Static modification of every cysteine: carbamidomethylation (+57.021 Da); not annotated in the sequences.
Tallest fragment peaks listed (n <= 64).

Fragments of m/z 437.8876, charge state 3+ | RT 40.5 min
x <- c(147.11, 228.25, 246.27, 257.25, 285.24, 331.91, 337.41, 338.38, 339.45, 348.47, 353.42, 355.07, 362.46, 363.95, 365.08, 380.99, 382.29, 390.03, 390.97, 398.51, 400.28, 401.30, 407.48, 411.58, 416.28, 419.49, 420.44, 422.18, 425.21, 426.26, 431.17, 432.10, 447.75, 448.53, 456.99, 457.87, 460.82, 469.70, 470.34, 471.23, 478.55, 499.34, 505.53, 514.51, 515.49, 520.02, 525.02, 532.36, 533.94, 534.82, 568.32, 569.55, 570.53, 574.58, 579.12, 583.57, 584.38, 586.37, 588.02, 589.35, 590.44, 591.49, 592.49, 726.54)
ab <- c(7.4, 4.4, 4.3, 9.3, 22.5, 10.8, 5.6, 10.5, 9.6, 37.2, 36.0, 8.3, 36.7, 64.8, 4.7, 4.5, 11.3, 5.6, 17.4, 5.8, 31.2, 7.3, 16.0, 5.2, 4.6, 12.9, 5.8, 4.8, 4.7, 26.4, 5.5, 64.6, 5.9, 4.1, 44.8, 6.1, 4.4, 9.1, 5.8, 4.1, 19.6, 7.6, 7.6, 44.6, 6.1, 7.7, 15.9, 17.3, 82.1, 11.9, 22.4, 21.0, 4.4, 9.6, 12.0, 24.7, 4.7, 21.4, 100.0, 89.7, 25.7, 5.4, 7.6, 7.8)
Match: QPSSLHQCNLK [55%]; another sequence or form [45%]
Measured neutral mass: 1310.641 Da
Identified fragments: 432.10 = precursor-H2O 3+, 456.99 = y7 2+, 400.28 = b4 or y6 2+, 583.57 = b10 2+ or y10-H2O 2+, 285.24 = a3, 331.91 = y5 2+, 257.25 = b5 2+, 469.70 = b8 2+, 592.49 = y10 2+, 147.11 = y1

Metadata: Species sampled: Mus musculus. Cochlear proteomes of adult mice with normal hearing and with noise-induced hearing loss (after 130 dB SPL white noise) were compared, with neonatal mice as a third group. The aim was to find proteins and pathways linked to hearing loss and regeneration. Sample conditions: strain: BALB/c; material: cochlea. The proteins had been digested by trypsin. Note that the data were acquired on LTQ Orbitrap Velos with CID fragmentation. Fragments were measured at unit resolution, so match them within 0.5 m/z.